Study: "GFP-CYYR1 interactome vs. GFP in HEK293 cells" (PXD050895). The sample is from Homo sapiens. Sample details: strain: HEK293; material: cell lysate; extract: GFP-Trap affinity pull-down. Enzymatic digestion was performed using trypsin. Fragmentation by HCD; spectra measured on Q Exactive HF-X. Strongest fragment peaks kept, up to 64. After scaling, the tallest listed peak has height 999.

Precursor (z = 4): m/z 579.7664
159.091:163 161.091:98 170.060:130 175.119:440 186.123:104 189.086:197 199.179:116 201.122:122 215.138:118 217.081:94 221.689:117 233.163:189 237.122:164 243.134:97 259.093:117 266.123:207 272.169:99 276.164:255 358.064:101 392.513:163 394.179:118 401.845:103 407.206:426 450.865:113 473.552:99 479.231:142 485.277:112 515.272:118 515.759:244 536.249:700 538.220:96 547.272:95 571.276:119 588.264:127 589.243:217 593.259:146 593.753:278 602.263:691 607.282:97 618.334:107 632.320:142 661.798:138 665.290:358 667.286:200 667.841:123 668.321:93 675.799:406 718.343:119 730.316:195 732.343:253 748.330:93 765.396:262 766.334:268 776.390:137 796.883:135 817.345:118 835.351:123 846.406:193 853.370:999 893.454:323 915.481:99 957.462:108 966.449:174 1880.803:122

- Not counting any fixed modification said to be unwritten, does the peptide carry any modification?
  None.

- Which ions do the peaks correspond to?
  m/z 161.091: ST-28 internal
m/z 175.119: y1
m/z 186.123: GK internal
m/z 189.086: ST internal
m/z 201.122: IS internal
m/z 217.081: SE internal
m/z 259.093: EE internal
m/z 276.164: y2
m/z 401.845: b10(3+)
m/z 407.206: y3
m/z 450.865: b11(3+)
m/z 536.249: y4
m/z 589.243: b5
m/z 593.259: b10-18(2+)
m/z 593.753: b10-17(2+)
m/z 602.263: b10(2+)
m/z 665.290: y5
m/z 667.286: b11-17(2+)
m/z 675.799: b11(2+)
m/z 732.343: b12(2+)
m/z 748.330: y6-18
m/z 766.334: y6
m/z 835.351: y7-18
m/z 853.370: y7
m/z 966.449: y8

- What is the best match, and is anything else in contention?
  KSEEDGKEYHFISTEEMTR (prob. 0.99)

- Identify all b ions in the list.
  b5, b10, b11 and b12.

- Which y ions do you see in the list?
  y1, y2, y3, y4, y5, y6, y7 and y8.

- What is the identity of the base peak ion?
  m/z 853.370 represents y7, namely the last 7 residues (STEEMTR), charge 1+.